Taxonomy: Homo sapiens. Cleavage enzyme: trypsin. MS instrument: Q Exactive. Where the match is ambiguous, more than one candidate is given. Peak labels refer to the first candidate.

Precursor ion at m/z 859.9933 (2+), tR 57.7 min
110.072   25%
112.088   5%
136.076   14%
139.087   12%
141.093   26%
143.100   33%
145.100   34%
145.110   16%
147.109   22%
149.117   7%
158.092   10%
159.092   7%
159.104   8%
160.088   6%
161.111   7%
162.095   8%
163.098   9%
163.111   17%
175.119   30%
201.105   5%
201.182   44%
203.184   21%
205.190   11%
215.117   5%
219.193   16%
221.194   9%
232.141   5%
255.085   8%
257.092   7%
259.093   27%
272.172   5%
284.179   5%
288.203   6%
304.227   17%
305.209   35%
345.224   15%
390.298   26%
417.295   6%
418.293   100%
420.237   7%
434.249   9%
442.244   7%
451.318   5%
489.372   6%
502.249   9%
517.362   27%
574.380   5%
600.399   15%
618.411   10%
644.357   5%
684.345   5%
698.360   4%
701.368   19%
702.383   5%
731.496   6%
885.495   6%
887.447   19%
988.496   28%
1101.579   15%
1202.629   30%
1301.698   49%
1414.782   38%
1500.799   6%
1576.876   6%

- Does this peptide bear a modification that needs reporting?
  Yes (an iTRAQ 8-plex tag on the N-terminus).

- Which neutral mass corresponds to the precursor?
  Multiplying (m/z − 1.00728) by 2 gives a neutral mass of 1717.972 Da.

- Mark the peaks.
  175.119 = y1 | 232.141 = y2 | 345.224 = y3 | 701.368 = y7 | 887.447 = y8 | 988.496 = y9 | 1101.579 = y10 | 1202.629 = y11 | 1301.698 = y12 | 418.293 = b1 | 517.362 = b2 | 618.411 = b3 | 731.496 = b4 | 158.092 = y1-NH3 | 442.244 = y4-NH3 | 684.345 = y7-NH3 | 600.399 = b3-H2O | 390.298 = a1 | 489.372 = a2 | 112.088 = imm(R-NH3) | 159.092 = imm(W)

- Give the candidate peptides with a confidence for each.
  [iTRAQ8plex]-IVTITWGGQNIGR, confident